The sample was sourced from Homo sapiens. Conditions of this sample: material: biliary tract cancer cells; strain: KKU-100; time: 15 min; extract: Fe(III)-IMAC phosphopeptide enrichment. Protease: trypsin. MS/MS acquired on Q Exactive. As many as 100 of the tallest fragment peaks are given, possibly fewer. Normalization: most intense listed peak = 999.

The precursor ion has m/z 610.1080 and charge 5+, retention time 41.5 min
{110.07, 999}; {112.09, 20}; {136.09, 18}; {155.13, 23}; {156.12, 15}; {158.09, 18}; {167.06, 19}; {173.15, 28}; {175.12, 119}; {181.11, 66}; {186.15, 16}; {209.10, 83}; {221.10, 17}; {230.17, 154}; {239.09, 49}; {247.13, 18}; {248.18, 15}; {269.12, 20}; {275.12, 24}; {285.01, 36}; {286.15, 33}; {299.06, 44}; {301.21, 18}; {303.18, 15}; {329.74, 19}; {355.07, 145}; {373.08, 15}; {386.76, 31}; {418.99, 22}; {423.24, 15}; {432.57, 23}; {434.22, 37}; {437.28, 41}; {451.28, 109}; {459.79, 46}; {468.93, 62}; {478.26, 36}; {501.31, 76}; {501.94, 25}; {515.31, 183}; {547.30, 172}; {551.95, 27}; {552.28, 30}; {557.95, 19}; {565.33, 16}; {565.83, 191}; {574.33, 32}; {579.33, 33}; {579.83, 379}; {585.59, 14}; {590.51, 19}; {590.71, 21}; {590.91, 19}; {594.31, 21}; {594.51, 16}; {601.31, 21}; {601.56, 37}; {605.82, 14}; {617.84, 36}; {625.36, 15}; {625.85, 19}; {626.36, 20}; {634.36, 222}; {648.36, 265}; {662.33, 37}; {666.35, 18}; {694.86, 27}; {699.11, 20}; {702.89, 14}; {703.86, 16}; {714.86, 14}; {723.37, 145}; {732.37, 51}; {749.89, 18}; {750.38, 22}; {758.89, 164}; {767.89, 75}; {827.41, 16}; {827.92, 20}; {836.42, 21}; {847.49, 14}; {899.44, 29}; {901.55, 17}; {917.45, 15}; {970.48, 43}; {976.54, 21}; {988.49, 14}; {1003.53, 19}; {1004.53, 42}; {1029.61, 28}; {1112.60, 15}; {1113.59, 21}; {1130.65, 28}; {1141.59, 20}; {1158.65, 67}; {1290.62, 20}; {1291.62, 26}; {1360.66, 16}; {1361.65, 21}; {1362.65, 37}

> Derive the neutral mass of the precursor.
3045.504 Da, found by subtracting 1.00728 from the m/z and multiplying the difference by 5.

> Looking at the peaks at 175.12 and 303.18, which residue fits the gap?
The spacing of 128.06 matches glutamine (Q), whose residue mass is 128.06.

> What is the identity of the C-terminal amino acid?
Residue: arginine (R).

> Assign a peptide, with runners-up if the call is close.
(+229.16)-AK(+229.16)NEQEHHAGGDS(+79.97)QK(+229.16)DIMQR [confident]

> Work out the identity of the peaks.
| m/z | ion |
|---|---|
| 175.12 | y1 |
| 303.18 | y2 |
| 434.22 | y3 |
| 547.30 | y4 |
| 662.33 | y5 |
| 574.33 | y7^2+ |
| 301.21 | b1 |
| 329.74 | b2^2+ |
| 386.76 | b3^2+ |
| 901.55 | b4 |
| 451.28 | b4^2+ |
| 1029.61 | b5 |
| 515.31 | b5^2+ |
| 1158.65 | b6 |
| 579.83 | b6^2+ |
| 648.36 | b7^2+ |
| 432.57 | b7^3+ |
| 478.26 | b8^3+ |
| 501.94 | b9^3+ |
| 158.09 | y1-17 |
| 286.15 | y2-17 |
| 666.35 | y9-98^2+ |
| 694.86 | y10-98^2+ |
| 723.37 | y11-98^2+ |
| 758.89 | y12-98^2+ |
| 827.41 | y13-98^2+ |
| 1130.65 | a6 |
| 590.51 | precursor-98^5+ |
| 181.11 | int HA-28 |
| 209.10 | int HA |
| 247.13 | int HH-28 |
| 275.12 | int HH |
| 110.07 | imm(H) |
| 112.09 | imm(R-17) |
| 230.17 | cleaved tag |
| 590.71 | precursor-98^5+ iso1 |
| 590.91 | precursor-98^5+ iso2 |
| 827.92 | y13-98^2+ iso1 |

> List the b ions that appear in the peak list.
b1, b2, b3, b4, b5, b6, b7, b8 and b9.